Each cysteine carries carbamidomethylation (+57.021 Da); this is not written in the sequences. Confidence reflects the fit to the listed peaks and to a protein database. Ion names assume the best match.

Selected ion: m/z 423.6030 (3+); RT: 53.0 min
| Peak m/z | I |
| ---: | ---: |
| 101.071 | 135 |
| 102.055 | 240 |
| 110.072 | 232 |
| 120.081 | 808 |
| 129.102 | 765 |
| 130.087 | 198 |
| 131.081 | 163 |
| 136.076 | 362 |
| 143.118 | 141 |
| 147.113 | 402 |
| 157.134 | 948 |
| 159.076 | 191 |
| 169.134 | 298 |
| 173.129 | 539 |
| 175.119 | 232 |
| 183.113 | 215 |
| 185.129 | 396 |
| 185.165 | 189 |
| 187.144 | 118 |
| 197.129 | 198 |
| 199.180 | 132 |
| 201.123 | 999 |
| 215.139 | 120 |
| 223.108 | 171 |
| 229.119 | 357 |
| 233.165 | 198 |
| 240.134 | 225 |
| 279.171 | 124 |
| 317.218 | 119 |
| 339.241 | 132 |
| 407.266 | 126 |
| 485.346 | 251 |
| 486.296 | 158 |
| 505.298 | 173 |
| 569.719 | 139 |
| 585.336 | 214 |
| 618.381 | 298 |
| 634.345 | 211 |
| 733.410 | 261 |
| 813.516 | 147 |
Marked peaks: 101.071 imm Q, 129.102 y1-H2O, 130.087 y1-NH3, 147.113 y1, 157.134 a2, 185.129 b2, 339.241 int. PLK, 407.266 y7++, 485.346 y4, 486.296 y9++, 813.516 y7
Top hit: ALLSASQLPLKK
Confidence: 0.90
Molecular formula: C58H105N15O16; Calculated monoisotopic mass: 1267.7864 Da; Cleavages seen: 5 of 11; Organism: Giardia intestinalis; Order not fixed by the main ion series: A1-L2, S4-A5, S6-L8, P9-K11

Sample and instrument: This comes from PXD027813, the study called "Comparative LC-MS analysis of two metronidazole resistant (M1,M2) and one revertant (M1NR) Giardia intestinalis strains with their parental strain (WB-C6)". Taxon: Giardia lamblia ATCC 50803. The sample: material: trophozoite cells; medium: TYI-S-33; strain: WB-C6; genotype: parental, metronidazole sensitive. Protein digestion was performed with trypsin. Run on Q Exactive Plus, fragmented with HCD.